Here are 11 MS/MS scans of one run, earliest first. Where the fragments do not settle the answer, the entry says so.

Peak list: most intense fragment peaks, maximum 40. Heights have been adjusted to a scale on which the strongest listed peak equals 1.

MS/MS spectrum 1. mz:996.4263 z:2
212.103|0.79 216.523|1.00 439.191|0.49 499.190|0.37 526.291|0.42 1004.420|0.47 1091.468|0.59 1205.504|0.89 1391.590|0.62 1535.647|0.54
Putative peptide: NPSSAGSWNSGS(+27.99)SGPGSTGNR
Reliability: less likely
Not ruled out: NPSSAGSWNSGSS(+27.99)GPGSTGNR - less likely; NPSSAGSWNSGSSGPGS(+27.99)TGNR - less likely; NPSSAGSWNSGSSGPGST(+27.99)GNR - less likely
Fragment assignments (best match): 1205.504 y_13; 212.103 b_2; 1391.590 y_14; 1091.468 y_12; 1535.647 y_16; 439.191 b_5-H2O; 1004.420 y_11

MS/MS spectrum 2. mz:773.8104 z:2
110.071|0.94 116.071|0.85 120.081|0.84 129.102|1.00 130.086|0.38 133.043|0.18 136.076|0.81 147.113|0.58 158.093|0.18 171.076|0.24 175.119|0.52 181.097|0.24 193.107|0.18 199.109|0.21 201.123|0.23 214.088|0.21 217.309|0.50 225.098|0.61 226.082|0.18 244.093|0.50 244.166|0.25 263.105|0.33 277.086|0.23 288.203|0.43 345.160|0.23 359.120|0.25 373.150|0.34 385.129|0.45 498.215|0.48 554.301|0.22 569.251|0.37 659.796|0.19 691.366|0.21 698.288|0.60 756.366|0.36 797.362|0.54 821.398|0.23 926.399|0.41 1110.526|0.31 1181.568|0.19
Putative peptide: SHC(+57.02)IAEVENDEM(+15.99)P
Reliability: almost certain
Not ruled out: none close
Mods: carbamidomethylation on C3 and oxidation on M12
Monoisotopic mass: 1545.6076 Da
Residues the ladder does not order: S1-H2, N9-E11
Fragment assignments: 110.071 imm H; 116.071 y_1; 225.098 b_2; 698.288 b_6; 797.362 b_7; 498.215 b_4; 385.129 b_3; 926.399 b_8; 569.251 b_5; 263.105 y_2; 359.120 int END; 345.160 int C(+57.02)IA; 199.109 y_2-CH4SO; 133.043 imm C(cam)

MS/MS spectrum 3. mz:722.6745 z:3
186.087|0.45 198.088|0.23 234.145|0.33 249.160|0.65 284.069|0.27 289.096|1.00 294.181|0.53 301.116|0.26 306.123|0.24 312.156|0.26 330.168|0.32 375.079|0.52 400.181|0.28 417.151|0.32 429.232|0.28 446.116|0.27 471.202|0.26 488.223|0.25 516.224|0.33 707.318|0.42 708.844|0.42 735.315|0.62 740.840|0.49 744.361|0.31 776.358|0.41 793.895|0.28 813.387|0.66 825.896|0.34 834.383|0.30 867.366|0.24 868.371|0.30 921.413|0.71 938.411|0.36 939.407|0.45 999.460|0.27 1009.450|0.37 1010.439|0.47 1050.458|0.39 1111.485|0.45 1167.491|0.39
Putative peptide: AGC(+57.02)QVVAPSDM(+15.99)M(+15.99)DGRVEAIK
Reliability: less likely
Not ruled out: none close
Fragment assignments: 289.096 b_3; 740.840 y_13^2+; 1010.439 b_19^2+; 708.844 y_13-CH4SO^2+; 776.358 y_14^2+; 825.896 y_15^2+; 516.224 b_5; 417.151 b_4; 744.361 y_14-CH4SO^2+; 793.895 y_15-CH4SO^2+

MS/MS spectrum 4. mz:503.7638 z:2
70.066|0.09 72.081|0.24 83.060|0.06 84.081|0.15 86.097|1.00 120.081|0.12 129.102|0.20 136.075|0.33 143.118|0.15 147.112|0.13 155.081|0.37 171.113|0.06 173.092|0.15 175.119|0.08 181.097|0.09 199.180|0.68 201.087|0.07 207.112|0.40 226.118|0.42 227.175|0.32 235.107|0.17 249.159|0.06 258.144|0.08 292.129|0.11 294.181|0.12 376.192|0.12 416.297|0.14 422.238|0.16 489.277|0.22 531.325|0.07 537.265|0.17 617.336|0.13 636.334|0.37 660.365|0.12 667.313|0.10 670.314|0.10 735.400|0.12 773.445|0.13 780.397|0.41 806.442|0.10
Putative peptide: (+27.99)-ATAVVDGAFK
Reliability: about even
Not ruled out: AT(+27.99)AVVDGAFK - about even
Fragment assignments (best match): 636.334 y_6; 72.081 imm V; 129.102 y_1-H2O; 537.265 y_5; 422.238 y_4; 173.092 a_2; 84.081 imm K-NH3; 147.112 y_1; 120.081 imm F; 294.181 y_2; 735.400 y_7; 806.442 y_8; 201.087 b_2

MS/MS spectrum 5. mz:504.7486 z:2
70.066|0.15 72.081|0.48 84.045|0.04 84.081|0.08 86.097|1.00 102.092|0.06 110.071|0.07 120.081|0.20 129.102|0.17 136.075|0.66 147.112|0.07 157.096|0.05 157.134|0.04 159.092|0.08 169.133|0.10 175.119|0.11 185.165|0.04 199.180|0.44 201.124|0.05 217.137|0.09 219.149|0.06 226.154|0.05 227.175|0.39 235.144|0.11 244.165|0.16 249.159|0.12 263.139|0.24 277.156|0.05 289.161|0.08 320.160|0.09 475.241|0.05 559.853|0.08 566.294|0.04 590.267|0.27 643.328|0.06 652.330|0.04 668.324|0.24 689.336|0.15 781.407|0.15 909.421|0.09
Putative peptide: VGYVS(+27.99)GWGR
Reliability: highly likely
Not ruled out: none close
Mods: formylation on S5
Monoisotopic mass: 1007.4825 Da
Residues the ladder does not order: G6-G8
Fragment assignments: 136.075 imm Y; 72.081 imm V; 590.267 y_5; 129.102 a_2; 689.336 y_6; 175.119 y_1; 320.160 b_3; 909.421 y_8; 159.092 imm W; 475.241 y_4; 157.096 b_2

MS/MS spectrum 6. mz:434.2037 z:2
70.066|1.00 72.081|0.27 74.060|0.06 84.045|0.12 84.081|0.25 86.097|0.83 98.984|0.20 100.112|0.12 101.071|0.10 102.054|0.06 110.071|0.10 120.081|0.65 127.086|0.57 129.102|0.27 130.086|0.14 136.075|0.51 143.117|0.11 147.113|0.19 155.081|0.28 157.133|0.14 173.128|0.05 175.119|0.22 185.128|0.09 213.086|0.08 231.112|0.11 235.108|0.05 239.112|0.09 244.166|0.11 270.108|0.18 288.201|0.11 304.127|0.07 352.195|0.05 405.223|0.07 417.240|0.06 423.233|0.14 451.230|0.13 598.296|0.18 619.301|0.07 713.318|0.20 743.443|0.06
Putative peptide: GPDFFT(+27.99)R
Reliability: highly likely
Not ruled out: none close
Mods: formylation on T6
Monoisotopic mass: 866.3923 Da
Residues the ladder does not order: G1-P2, F5-T6
Fragment assignments: 70.066 imm P; 120.081 imm F; 127.086 a_2; 155.081 b_2; 175.119 y_1; 713.318 y_5; 598.296 y_4; 270.108 b_3; 451.230 y_3; 213.086 int PD

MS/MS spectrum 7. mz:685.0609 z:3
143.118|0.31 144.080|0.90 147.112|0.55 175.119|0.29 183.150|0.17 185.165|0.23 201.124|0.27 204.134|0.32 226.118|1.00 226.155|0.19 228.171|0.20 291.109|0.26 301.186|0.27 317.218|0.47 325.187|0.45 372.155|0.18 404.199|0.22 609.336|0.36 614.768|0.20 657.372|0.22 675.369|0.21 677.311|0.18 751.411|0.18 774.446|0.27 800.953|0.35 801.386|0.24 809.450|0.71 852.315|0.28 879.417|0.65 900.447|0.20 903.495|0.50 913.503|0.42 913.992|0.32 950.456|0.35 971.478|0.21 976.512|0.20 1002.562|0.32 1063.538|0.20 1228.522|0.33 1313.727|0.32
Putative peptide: KVPQVSTPTLVEVS(+27.99)RSLGK
Reliability: about even
Not ruled out: KVPQVSTPTLVEVSRS(+27.99)LGK - about even
Fragment assignments (best match): 147.112 y_1; 903.495 y_8; 317.218 y_3; 325.187 int VPQ; 913.503 y_17^2+; 609.336 y_17^3+; 800.953 y_15^2+; 204.134 y_2; 1002.562 y_9; 1313.727 y_12; 774.446 y_7; 657.372 y_12^2+; 675.369 y_6; 228.171 b_2; 751.411 y_14^2+

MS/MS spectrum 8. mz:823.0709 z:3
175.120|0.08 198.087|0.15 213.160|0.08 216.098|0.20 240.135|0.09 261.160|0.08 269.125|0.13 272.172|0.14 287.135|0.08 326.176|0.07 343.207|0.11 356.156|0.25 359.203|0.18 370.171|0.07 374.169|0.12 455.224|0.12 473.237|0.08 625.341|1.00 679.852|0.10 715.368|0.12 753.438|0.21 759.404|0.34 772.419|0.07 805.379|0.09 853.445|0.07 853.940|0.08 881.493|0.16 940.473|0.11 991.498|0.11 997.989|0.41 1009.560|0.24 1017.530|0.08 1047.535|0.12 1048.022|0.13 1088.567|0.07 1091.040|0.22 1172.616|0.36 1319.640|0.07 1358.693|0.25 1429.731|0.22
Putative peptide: ASQSVS(+27.99)SSYLAWYQQKPGQAPR
Reliability: more likely than not
Not ruled out: ASQSVSSS(+27.99)YLAWYQQKPGQAPR - less likely; ASQSVSS(+27.99)SYLAWYQQKPGQAPR - less likely
Fragment assignments (best match): 625.341 y_6; 997.989 y_17^2+; 1172.616 y_10; 1358.693 y_11; 356.156 b_4-H2O; 1009.560 y_9; 1091.040 y_19^2+; 1429.731 y_12; 753.438 y_7; 216.098 int SQ; 881.493 y_8; 198.087 int SQ-H2O; 272.172 y_2; 269.125 b_3-H2O; 1047.535 y_18^2+; 374.169 b_4; 715.368 y_12^2+; 455.224 b_5-H2O; 343.207 y_3; 940.473 y_16^2+; 679.852 y_11^2+; 175.120 y_1; 287.135 b_3; 473.237 b_5; 853.940 y_14^2+ 13C; 853.445 y_14^2+

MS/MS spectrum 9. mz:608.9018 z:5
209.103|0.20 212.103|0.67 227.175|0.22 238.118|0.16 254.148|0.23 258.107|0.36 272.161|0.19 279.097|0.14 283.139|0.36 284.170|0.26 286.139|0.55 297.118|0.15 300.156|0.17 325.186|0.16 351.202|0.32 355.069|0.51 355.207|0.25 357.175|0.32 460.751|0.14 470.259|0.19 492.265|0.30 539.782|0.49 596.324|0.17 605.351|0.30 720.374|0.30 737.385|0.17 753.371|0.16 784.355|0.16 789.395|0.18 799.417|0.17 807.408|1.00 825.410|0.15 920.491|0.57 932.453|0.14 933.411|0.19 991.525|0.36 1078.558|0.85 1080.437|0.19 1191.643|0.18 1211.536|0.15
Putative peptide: VADALT(+27.99)NAVAHVDDM(+15.99)PNALSALSDLHAHK
Reliability: more likely than not
Not ruled out: none close
Fragment assignments: 807.408 y_7; 1078.558 y_10; 212.103 int PN; 920.491 y_8; 286.139 b_3; 539.782 y_10^2+; 258.107 int ADA; 283.139 int PNA; 991.525 y_9; 357.175 b_4; 492.265 y_4; 720.374 y_6; 605.351 y_5; 284.170 y_2; 355.207 y_3; 254.148 int ALS-H2O; 209.103 int AH; 470.259 b_5; 272.161 int ALS; 1191.643 y_11; 789.395 y_7-H2O; 737.385 y_14^2+; 596.324 y_11^2+; 300.156 int DAL; 784.355 b_15^2+; 460.751 y_8^2+

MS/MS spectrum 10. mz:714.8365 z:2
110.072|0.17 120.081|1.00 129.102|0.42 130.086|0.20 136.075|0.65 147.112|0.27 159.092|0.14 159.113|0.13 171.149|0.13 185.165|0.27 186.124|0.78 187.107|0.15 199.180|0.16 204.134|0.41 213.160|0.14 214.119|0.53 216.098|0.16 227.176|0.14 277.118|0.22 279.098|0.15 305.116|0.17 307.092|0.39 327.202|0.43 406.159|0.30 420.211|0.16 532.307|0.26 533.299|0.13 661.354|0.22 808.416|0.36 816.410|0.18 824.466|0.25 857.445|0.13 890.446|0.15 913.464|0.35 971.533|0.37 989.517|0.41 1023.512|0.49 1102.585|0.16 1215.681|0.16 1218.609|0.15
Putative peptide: (+27.99)-DYVSQFEGSALGK
Reliability: highly likely
Not ruled out: none close
Mods: formylation on the N-terminus
Monoisotopic mass: 1427.6569 Da
Residues the ladder does not order: D1-Y2, S4-Q5, G8-L11
Fragment assignments: 120.081 imm F; 186.124 y_2-H2O; 136.075 imm Y; 1023.512 y_10; 129.102 y_1-H2O; 204.134 y_2; 307.092 b_2; 808.416 y_8; 406.159 b_3; 147.112 y_1; 532.307 y_6; 661.354 y_7; 277.118 int FE; 130.086 y_1-NH3; 216.098 int SQ; 187.107 y_2-NH3; 279.098 a_2

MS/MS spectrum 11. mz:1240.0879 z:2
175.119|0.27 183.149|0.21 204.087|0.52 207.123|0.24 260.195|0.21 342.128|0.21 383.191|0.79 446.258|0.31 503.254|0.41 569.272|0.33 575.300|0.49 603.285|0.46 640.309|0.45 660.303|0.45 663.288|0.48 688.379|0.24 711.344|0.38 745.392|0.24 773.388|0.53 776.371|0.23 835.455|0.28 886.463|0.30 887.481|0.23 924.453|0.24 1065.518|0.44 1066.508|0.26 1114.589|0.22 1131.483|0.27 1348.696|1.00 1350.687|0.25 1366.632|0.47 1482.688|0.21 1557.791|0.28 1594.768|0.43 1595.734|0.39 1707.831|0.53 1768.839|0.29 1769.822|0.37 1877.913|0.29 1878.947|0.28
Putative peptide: PLGDWAAGTM(+15.99)DPESSIFIEDAIK
Reliability: highly likely
Not ruled out: none close
Mods: oxidation on M10
Monoisotopic mass: 2478.1625 Da
Residues the ladder does not order: P1-D4, G8-D11, P12-I16, D20-A21, I22-K23
Fragment assignments: 1348.696 y_12; 383.191 b_4; 575.300 y_5; 640.309 b_6; 711.344 b_7; 569.272 b_5; 446.258 y_4; 1768.839 y_16; 835.455 y_7; 1131.483 b_11; 688.379 y_6; 342.128 int DPE; 183.149 a_2; 260.195 y_2

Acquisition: The sample originates from Homo sapiens. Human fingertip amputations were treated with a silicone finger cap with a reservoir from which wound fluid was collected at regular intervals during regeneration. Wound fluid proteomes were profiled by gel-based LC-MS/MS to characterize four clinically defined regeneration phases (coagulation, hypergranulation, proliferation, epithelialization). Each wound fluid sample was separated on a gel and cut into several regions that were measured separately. Sample conditions: material: wound fluid; clinical group: fingertip amputation wound; treatment: silicone finger cap. The sample was digested using trypsin. Instrument | Q Exactive HF.